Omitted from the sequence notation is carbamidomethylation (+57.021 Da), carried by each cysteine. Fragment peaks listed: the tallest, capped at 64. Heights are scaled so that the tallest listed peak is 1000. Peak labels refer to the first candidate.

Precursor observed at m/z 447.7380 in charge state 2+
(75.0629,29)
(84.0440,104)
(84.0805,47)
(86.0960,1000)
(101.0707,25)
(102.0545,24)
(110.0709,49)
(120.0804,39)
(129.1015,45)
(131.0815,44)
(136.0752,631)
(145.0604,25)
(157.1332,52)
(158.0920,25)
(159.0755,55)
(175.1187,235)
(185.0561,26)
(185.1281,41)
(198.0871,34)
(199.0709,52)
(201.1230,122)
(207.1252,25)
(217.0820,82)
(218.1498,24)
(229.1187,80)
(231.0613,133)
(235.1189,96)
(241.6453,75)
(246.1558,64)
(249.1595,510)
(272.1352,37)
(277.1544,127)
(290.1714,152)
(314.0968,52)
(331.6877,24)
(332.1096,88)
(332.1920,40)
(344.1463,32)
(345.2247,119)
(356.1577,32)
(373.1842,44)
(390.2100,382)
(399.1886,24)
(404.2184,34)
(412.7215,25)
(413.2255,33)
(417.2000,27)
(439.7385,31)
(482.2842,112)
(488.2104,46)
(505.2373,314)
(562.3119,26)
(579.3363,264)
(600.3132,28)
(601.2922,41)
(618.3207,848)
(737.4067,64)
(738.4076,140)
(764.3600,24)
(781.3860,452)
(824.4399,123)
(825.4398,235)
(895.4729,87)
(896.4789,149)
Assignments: 86.0960: imm(L/I), 618.3207: y5, 136.0752: imm(Y), 249.1595: a2, 781.3860: y6, 390.2100: y3, 505.2373: y4, 175.1187: y1, 277.1544: b2, 201.1230: internal-ID-CO, 217.0820: internal-DT, 229.1187: internal-ID, 199.0709: internal-DT-H2O, 488.2104: y4-NH3, 373.1842: y3-NH3, 601.2922: y5-NH3, 272.1352: y2-NH3, 600.3132: y5-H2O, 158.0920: y1-NH3, 764.3600: y6-NH3
Sequence: IYIDTNR
Est. probability: 99%
Theoretical neutral mass: 893.4607 Da
Bond coverage: 5 of 6
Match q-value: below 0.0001
Source protein: Clathrin heavy chain (TGME49_290950, S8G8J0)
Protein positions: 912-918
Order taken from the database: T5-N6

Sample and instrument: The sample was taken from Toxoplasma gondii ME49. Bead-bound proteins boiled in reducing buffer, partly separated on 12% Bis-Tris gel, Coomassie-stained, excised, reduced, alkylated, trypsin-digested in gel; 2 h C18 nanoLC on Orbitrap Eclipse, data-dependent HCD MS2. Sample details: strain: ME49; extract: in-gel tryptic digest. Proteins were subjected to digestion with trypsin. Source instrument: Orbitrap Eclipse.